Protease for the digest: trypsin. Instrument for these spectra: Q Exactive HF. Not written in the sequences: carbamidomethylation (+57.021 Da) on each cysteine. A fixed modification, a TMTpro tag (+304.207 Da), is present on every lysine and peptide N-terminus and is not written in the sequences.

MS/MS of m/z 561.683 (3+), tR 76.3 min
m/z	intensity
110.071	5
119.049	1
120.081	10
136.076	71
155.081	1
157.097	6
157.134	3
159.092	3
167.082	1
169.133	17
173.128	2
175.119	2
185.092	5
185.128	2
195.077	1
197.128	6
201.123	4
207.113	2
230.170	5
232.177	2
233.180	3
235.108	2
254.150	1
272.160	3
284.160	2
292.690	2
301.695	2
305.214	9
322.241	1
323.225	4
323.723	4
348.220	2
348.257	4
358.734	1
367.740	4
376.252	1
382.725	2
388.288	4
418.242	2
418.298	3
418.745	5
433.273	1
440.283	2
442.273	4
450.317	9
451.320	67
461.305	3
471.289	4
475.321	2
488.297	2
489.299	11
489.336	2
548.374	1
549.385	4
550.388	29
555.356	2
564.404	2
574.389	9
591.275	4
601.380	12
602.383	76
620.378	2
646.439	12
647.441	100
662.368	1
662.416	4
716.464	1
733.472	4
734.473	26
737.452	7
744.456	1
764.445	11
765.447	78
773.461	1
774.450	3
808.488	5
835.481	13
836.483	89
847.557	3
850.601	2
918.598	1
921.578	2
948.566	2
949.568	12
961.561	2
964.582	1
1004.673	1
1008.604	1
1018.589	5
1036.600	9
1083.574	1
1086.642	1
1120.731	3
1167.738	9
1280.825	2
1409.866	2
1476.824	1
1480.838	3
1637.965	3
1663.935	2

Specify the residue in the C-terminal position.
Lysine (K)

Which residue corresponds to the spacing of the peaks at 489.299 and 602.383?
The interval measures 113.084 and matches leucine or isoleucine (L/I), residue mass 113.084.

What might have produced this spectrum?
PSLYALSPVK
Reliability: 99%

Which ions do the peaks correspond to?
451.32: y(1), 550.39: y(2), 647.44: y(3), 734.47: y(4), 367.74: y(4)++, 847.56: y(5), 918.60: y(6), 489.30: b(2), 602.38: b(3), 765.45: b(4), 836.48: b(5), 949.57: b(6), 1036.60: b(7), 716.46: y(4)-H2O, 358.73: y(4)-H2O++, 471.29: b(2)-H2O, 1018.59: b(7)-H2O, 461.31: a(2), 574.39: a(3), 737.45: a(4), 808.49: a(5), 921.58: a(6), 1008.60: a(7), 157.10: int SP-CO, 157.13: int AL-CO, 167.08: int SP-H2O, 169.13: int PV-CO, 173.13: int SL-CO, 185.09: int SP, 185.13: int AL, 197.13: int PV, 201.12: int SL, 207.11: int YA-CO, 235.11: int YA, 254.15: int ALS-H2O, 272.16: int ALS, 284.16: int SPV, 136.08: imm. Y, 305.21: whole tag

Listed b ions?
b2, b3, b4, b5, b6 and b7.

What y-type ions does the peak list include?
y1, y2, y3, y4, y5 and y6.

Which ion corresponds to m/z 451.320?
The m/z 451.320 peak is y(1), meaning the last residue (K), charge 1+.